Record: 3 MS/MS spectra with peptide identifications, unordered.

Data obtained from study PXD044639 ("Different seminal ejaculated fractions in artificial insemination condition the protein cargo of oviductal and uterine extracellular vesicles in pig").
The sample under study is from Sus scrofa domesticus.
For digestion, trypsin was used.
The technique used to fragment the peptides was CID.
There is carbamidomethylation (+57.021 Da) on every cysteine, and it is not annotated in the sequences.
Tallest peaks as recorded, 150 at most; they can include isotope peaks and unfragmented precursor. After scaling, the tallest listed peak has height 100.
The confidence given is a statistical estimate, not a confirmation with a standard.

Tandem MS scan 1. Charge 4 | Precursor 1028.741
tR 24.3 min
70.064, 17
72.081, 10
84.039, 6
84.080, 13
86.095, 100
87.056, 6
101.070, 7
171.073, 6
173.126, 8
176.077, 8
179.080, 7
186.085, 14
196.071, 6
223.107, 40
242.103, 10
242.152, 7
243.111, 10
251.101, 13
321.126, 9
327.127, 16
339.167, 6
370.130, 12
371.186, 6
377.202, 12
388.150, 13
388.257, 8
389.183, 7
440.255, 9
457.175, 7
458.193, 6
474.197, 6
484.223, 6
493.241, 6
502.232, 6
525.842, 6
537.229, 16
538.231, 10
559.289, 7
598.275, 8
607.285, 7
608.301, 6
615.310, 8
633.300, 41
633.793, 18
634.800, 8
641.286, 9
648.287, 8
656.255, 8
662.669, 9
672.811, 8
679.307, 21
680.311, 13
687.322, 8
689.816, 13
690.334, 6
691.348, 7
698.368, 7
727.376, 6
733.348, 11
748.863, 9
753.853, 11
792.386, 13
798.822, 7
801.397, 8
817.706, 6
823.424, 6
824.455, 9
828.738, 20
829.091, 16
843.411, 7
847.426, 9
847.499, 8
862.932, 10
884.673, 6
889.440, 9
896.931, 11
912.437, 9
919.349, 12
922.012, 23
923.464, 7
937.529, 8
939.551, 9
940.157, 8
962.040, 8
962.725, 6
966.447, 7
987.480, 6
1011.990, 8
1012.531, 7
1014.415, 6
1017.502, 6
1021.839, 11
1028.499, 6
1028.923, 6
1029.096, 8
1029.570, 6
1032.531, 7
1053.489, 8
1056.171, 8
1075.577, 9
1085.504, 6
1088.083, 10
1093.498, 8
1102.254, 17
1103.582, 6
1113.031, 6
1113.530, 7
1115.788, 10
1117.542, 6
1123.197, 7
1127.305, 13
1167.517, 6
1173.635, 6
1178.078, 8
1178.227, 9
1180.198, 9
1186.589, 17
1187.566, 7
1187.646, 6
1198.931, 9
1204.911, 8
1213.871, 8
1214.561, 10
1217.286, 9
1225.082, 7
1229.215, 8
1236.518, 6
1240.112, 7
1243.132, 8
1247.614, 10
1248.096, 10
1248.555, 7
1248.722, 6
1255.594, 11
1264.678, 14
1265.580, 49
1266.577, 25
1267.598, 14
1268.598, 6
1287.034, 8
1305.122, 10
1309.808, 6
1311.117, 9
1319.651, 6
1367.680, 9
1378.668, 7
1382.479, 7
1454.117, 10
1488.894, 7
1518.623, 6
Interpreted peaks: y3 +TEK = 377.202 | y4 +C = 537.229 | y6 +AA = 679.307 | y7 +I = 792.386 | y9 +NF = 1053.489 | y11 +PD = 1265.580 | y11^2 = 633.300 | y12 +L = 1378.668 | y34^3 = 1255.594 | b2 +SY = 251.101 | b7 = 733.348 | b11 = 1187.646 | b17^2 = 923.464 | b18^2 +Q = 987.480 | b20^2 +FL = 1117.542 | b24^2 = 1311.117 | b25^2 +L = 1367.680 | y11-NH3 = 1248.555 | y14-H2O^2 = 801.397 | b5-H2O = 474.197 | a2 = 223.107 | int PDN = 327.127 | imm(P) = 70.064 | imm(K-NH3) = 84.080 | imm(L/I) = 86.095 | imm(N) = 87.056 | imm(Q) = 101.070 | y4+i = 538.231 | y6+i = 680.311 | y11+i = 1266.577
Match: SYPGSQLDILIDQGKDDQFLSDGQLLPDNFIAACTEK
P(correct): 0.90
Cleavages seen: 15 of 36

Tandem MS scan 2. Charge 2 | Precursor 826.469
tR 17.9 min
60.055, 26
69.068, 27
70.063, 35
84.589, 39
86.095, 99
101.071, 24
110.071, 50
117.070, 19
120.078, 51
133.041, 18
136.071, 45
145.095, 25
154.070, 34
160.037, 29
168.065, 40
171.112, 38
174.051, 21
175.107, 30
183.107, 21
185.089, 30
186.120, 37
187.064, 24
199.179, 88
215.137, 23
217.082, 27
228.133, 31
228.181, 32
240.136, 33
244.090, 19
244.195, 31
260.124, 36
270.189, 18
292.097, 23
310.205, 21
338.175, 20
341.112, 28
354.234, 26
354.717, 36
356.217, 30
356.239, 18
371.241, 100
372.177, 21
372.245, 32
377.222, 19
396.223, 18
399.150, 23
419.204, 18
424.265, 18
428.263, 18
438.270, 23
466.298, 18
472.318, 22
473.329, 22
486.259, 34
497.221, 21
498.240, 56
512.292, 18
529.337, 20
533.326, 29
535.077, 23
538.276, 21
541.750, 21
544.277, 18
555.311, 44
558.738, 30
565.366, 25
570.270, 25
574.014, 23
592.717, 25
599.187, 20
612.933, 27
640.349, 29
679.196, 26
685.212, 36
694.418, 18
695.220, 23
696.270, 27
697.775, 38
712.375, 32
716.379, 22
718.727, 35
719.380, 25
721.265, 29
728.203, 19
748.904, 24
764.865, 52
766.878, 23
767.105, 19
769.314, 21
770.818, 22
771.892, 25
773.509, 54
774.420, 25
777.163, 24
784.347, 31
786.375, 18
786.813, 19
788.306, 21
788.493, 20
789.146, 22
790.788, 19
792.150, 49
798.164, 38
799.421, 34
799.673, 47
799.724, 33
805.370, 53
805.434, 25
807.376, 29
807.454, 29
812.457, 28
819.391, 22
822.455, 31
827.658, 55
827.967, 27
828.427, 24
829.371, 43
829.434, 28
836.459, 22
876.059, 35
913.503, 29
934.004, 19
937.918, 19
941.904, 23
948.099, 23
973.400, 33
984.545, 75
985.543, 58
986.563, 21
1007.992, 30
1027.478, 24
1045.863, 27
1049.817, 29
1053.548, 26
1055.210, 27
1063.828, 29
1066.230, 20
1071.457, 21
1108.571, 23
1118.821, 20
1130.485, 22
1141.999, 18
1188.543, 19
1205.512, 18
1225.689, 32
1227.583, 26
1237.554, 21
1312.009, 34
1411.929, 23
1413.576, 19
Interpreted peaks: y3 +PVR = 371.241 | y4 +D = 486.259 | y8 = 812.457 | y9 +T = 913.503 | y10 +A = 984.545 | y12 +QI = 1225.689 | b3 +LLE = 356.217 | b5 +AQ = 555.311 | y13-NH3^2 = 640.349 | b5-NH3 = 538.276 | b8-H2O = 822.455 | a2 = 199.179 | imm(P) = 70.063 | imm(L/I) = 86.095 | imm(Q) = 101.071 | y3+i = 372.245 | y10+i = 985.543
Match: LLEAQIATGGVIDPVR
P(correct): 0.99
Cleavages seen: 8 of 15

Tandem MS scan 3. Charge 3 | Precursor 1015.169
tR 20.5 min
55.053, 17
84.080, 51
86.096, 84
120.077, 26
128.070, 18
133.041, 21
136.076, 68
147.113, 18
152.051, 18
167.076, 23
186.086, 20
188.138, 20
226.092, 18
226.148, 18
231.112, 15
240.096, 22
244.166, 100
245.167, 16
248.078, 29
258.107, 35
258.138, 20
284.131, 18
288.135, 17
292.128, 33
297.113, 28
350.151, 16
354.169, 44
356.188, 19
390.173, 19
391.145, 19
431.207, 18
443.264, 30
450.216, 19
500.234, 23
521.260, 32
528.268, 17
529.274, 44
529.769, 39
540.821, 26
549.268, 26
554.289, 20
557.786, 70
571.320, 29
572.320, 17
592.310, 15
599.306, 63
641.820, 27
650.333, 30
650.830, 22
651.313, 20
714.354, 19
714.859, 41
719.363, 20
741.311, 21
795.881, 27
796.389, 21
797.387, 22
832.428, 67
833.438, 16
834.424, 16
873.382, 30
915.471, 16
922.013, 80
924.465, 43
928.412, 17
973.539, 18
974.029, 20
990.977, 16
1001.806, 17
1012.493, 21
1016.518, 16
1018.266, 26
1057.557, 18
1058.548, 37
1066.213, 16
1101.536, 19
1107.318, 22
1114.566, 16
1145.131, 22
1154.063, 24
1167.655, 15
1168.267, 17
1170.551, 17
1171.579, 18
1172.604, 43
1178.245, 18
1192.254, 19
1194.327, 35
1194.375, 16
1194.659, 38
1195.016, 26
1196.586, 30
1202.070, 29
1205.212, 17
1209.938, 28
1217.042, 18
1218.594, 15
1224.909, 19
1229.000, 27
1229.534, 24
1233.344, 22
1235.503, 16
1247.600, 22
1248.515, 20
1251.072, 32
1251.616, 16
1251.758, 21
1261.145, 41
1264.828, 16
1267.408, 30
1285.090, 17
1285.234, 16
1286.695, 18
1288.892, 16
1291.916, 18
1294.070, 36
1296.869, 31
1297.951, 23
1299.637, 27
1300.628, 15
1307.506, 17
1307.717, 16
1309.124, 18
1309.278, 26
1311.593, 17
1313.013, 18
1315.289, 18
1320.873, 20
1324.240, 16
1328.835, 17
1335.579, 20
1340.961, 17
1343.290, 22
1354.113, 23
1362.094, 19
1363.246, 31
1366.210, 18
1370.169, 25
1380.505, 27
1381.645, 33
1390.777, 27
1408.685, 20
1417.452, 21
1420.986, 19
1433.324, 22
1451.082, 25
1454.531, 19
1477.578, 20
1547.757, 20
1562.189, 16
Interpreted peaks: y1 +K = 147.113 | y2 +P = 244.166 | y4 +QA = 443.264 | y6 +GA = 571.320 | y9 +GGF = 832.428 | y12 +PGA = 1057.557 | y12^2 = 529.274 | y13 +G = 1114.566 | y13^2 = 557.786 | y14 +G = 1171.579 | y16 +GA = 1299.637 | y16^2 = 650.333 | y17^2 +Q = 714.354 | y18^2 +Y = 795.881 | y21^2 +SGL = 924.465 | b4 = 500.234 | b5 +V = 599.306 | b7 +CN = 873.382 | b10 +PII = 1196.586 | y6-NH3 = 554.289 | y13-NH3^2 = 549.268 | y16-NH3^2 = 641.820 | b3-H2O = 354.169 | b6-H2O = 741.311 | int GAG = 186.086 | imm(K-NH3) = 84.080 | imm(L/I) = 86.096 | imm(C(cam)) = 133.041 | imm(Y) = 136.076 | y2+i = 245.167 | y6+i = 572.320 | y16^2+i = 650.830 | y18^2+i = 796.389 | y9+i = 833.438
Match: ELEQVCNPIISGLYQGAGGPGAGGFGAQAPK
P(correct): 0.99
Cleavages seen: 15 of 30